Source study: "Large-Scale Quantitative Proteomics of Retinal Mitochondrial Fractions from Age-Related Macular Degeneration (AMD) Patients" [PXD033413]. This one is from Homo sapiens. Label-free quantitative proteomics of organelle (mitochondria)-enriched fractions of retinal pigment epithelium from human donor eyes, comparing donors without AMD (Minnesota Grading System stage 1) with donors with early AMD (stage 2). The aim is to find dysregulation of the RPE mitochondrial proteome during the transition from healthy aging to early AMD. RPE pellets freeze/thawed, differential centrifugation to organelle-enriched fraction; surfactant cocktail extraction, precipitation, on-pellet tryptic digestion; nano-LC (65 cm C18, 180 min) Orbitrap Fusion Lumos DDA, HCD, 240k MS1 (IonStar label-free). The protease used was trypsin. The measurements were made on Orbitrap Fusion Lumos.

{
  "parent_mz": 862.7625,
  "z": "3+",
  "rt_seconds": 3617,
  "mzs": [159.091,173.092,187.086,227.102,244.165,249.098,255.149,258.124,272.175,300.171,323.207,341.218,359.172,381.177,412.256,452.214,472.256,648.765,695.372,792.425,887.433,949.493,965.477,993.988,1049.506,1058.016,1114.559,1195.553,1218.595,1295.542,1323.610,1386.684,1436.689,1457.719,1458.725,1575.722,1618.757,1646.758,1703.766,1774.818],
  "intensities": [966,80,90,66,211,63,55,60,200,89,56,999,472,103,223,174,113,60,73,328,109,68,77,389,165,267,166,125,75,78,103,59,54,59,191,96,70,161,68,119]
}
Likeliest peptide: TAWLQGGVAC(cam)RPAPEEAPPGEAPPK, probability 0.99
Modifications: carbamidomethylation on C10 | Error: -1.5 ppm | Explained intensity: 79% | Source protein: Rod outer segment membrane protein 1 (ROM1, Q03395) | Protein positions: 321-345 | Measured neutral mass: 2585.266 Da | Residues the ladder does not order: T1-A2, G7-V8, A9-R11, P12-A13, P14-A17, P19-E21, P24-K25
Fragment matches: 341.218 y3, 159.091 immonium W, 359.172 b3, 993.988 y20++, 792.425 y8, 1058.016 y21++, 412.256 y4, 244.165 y2, 272.175 int WL-CO, 452.214 int PPGEA, 1114.559 y22++, 1049.506 y21-NH3++, 472.256 b4, 887.433 y17++, 381.177 int PPGE, 300.171 int WL, 173.092 b2, 965.477 y19++, 1218.595 y12, 695.372 y7, 227.102 int PE, 258.124 int AW, 1386.684 y14, 323.207 y3-H2O